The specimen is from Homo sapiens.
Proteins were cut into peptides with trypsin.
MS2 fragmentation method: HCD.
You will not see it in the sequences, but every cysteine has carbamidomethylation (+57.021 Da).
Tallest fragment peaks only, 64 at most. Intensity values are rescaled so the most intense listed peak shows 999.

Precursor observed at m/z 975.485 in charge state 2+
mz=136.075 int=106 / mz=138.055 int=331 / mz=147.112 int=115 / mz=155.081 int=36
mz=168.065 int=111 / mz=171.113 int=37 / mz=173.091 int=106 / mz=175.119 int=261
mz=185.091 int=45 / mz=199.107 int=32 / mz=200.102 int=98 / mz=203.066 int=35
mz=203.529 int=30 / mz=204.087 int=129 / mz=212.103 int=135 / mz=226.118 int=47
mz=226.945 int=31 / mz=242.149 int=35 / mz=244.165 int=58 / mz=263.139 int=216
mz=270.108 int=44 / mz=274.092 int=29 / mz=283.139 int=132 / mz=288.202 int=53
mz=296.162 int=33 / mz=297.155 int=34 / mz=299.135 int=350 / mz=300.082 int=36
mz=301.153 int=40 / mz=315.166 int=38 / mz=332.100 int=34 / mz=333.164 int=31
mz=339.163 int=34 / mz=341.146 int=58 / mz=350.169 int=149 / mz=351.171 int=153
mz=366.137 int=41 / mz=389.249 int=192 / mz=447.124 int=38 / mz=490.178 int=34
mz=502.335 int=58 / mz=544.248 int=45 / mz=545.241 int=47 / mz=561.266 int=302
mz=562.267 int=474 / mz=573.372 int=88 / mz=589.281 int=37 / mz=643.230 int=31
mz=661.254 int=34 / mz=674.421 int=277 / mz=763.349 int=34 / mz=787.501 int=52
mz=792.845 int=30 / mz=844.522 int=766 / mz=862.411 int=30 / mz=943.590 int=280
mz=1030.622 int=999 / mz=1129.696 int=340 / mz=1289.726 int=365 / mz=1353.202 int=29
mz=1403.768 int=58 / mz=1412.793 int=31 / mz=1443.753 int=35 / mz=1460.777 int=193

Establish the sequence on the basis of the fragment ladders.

Charge 2+ and m/z 975.485 put the neutral mass of the precursor at 1948.955 Da.

y ladder (C-terminus first), start = water + proton (19.018):
y1 175.119: +156.101 = R
y2 288.202: +113.083 = L/I
y3 389.249: +101.047 = T
y4 502.335: +113.086 = L/I
y5 573.372: +71.037 = A
y6 674.421: +101.049 = T
y7 787.501: +113.080 = L/I
y8 844.522: +57.021 = G
y9 943.590: +99.068 = V
y10 1030.622: +87.032 = S
y11 1129.696: +99.074 = V
y12 1289.726: +160.030 = C(+57.02)
y13 1403.768: +114.042 = N
y14 1460.777: +57.009 = G
From the final y ion to the full peptide (MH+): 489.19 = a stretch that the mass alone does not identify

For the b series, read from the N-terminus and start from a proton (1.007):
b2 173.091: +172.084 = possibly A + T (order not shown)
b? 490.178: +317.087 = a stretch that the mass alone does not identify

What the steps support is <gap 172.084><gap 317.087>GNCVSVGLTALTLR; they leave the rest open. I and L are not distinguished.

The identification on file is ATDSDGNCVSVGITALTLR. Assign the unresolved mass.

- AT: calculated 172.085, observed 172.084
- DSD: calculated 317.086, observed 317.087
The whole peptide comes to 1948.952 Da, against 1948.955 measured.

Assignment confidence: 99%
Fragment assignments:
1030.62  y10
844.52  y8
1289.73  y12
1129.70  y11
943.59  y9
674.42  y6
175.12  y1
1460.78  y14
389.25  y3
173.09  b2
573.37  y5
1403.77  y13
502.34  y4
288.20  y2
787.50  y7
270.11  b3-H2O
171.11  internal-GI
155.08  b2-H2O
1443.75  y14-NH3
203.07  internal-DS
490.18  b5
332.10  internal-GNC
643.23  b7-H2O